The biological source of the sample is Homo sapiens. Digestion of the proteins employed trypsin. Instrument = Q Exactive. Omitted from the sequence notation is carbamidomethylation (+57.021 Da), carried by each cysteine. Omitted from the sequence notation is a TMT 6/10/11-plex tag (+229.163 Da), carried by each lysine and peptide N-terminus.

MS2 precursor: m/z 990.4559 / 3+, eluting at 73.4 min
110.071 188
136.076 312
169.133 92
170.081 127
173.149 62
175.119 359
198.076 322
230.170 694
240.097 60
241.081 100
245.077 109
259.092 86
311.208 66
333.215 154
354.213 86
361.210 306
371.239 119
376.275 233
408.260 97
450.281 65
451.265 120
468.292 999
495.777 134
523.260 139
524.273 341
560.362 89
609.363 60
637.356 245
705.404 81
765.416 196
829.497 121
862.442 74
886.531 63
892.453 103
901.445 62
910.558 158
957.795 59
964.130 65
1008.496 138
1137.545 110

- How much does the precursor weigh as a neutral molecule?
  Multiplying (m/z − 1.00728) by 3 gives a neutral mass of 2968.346 Da.

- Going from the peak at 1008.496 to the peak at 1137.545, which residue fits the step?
  Gap of 129.049 observed, consistent with residue mass 129.043 for glutamate (E).

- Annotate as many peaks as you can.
  y1 +R 175.119, y3 +PV 371.239, y4 +P 468.292, b1 +M 361.210, b2 +Y 524.273, b3 +L 637.356, b4 +Q 765.416, b6 +QD 1008.496, b7 +E 1137.545, y3-NH3 354.213, y4-H2O 450.281, y4-NH3 451.265, y7-H3PO4 705.404, y9-H3PO4++ 495.777, a1 333.215, a3 609.363, precursor-H3PO4+++ 957.795, internal EE-H2O 241.081, internal DE 245.077, internal EE 259.092, imm Y 136.076, intact tag 230.170

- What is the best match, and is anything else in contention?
  MYLQQDELEEEEDERGPT(+79.97)PPVR
Estimated confidence: 99%
Alternative assignments: none found

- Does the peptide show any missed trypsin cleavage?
  Missed after R15; count 1.

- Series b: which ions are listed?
  b1, b2, b3, b4, b6 and b7.

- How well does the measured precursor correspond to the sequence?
  Expected m/z 990.4528; deviation +3.2 ppm.

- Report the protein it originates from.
  Roundabout homolog 1 (ROBO1, Q9Y6N7), residues 1223 to 1244.